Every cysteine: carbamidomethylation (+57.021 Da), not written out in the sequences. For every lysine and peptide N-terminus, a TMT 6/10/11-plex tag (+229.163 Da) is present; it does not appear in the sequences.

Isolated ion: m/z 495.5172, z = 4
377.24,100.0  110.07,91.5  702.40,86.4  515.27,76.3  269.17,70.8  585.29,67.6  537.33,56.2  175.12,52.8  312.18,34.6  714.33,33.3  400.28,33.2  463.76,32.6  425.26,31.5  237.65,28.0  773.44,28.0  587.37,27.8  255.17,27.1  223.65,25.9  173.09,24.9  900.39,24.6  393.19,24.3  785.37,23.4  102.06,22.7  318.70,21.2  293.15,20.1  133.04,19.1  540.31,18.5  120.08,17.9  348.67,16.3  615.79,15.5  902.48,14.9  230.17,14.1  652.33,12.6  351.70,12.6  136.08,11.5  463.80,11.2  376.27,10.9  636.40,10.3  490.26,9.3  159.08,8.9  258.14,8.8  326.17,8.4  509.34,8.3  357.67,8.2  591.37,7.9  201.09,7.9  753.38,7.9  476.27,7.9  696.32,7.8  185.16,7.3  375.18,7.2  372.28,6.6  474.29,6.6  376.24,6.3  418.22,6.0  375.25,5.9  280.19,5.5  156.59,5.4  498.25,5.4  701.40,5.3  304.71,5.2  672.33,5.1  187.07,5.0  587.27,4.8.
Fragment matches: 175.12: y(1) +R, 418.22: y(3) +GW, 515.27: y(4) +P, 258.14: y(4)++, 652.33: y(5) +H, 753.38: y(6) +T, 587.27: y(10)++, 615.79: y(11)++ +G, 672.33: y(12)++ +I, 400.28: b(2) +GL, 537.33: b(3) +H, 269.17: b(3)++, 636.40: b(4) +V, 318.70: b(4)++, 375.25: b(5)++ +I, 540.31: b(9)++, 498.25: y(4)-NH3, 372.28: a(2), 509.34: a(3), 393.19: internal THPG, 110.07: imm H, 120.08: imm F, 230.17: intact tag
Candidate sequences: {"GLHVIGTGDFTHPGWR": "99%"}
Modifications: only the fixed ones; Chemical formula: C88[13C]4H136N25[15N]O23; Monoisotopic mass: 1978.0376 Da; Precursor error: +1.0 ppm; Share of listed intensity explained: 40%; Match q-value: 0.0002; Neutral mass: 1978.040 Da; Stretches of unproven order: G1-L2, T7-D9, G14-W15
Probably mixed in: FPLDAECLHR [z=3] - 312.18: y(2), 425.26: y(3), 474.29: b(2), 585.29: y(4), 587.37: b(3), 702.40: b(4), 714.33: y(5), 773.44: b(5), 785.37: y(6), 900.39: y(7), 902.48: b(6)

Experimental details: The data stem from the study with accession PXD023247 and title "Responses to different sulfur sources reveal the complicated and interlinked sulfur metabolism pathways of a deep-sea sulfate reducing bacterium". The sample derives from Oceanidesulfovibrio marinus. Conditions of this sample: run type: fraction series; strain: CS1; material: cells. Cleavage enzyme: trypsin. Fragmentation: HCD; instrument: Q Exactive Plus.